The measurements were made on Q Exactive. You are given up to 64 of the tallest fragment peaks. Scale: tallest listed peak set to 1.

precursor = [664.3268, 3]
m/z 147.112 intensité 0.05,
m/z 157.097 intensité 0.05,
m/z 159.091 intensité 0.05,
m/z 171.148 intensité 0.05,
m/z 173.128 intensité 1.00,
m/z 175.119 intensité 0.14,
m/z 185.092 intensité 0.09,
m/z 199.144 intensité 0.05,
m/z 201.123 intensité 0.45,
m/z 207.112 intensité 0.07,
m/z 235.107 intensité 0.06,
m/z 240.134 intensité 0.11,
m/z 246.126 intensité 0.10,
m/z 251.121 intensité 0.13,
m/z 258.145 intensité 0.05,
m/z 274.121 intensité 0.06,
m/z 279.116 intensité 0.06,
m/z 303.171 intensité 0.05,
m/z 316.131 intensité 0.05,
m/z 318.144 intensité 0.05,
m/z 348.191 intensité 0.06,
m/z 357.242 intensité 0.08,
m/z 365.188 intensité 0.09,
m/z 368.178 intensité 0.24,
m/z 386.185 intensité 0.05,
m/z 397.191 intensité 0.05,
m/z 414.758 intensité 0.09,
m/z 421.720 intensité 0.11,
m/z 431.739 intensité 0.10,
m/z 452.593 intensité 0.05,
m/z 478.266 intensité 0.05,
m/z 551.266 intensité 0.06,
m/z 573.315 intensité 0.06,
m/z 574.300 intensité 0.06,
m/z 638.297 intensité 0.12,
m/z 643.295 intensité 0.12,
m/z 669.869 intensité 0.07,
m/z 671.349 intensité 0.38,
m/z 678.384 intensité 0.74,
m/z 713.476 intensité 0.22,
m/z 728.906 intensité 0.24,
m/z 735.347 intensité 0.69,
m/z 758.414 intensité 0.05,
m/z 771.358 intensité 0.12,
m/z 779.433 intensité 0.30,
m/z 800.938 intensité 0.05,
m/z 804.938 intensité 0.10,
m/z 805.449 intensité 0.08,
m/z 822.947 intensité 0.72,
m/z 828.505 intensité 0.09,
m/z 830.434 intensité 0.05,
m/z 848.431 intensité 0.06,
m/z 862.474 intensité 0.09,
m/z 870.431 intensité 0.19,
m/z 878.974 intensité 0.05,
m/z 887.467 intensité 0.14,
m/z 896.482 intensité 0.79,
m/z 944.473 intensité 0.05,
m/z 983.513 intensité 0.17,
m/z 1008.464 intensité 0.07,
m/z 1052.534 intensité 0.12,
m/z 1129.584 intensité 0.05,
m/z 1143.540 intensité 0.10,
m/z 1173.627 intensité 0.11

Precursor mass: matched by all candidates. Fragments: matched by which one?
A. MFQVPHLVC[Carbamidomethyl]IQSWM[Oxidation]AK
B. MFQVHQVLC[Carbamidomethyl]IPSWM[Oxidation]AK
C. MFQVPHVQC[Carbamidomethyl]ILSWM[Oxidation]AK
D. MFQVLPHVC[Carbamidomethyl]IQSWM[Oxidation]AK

Answer: B

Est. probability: 99%
Fragment annotation:
* 147.112 = y1
* 159.091 = Imm-W
* 201.123 = y2-NH3
* 251.121 = a2
* 279.116 = b2
* 365.188 = y3
* 368.178 = y6²⁺
* 386.185 = b6²⁺
* 551.266 = y4
* 574.300 = y5-CH4SO
* 638.297 = y5
* 643.295 = b5
* 671.349 = y6-CH4SO
* 735.347 = y6
* 771.358 = b6
* 830.434 = y7-H2O
* 848.431 = y7
* 870.431 = b7
* 944.473 = y8-CH4SO
* 983.513 = b8
* 1008.464 = y8
* 1143.540 = b9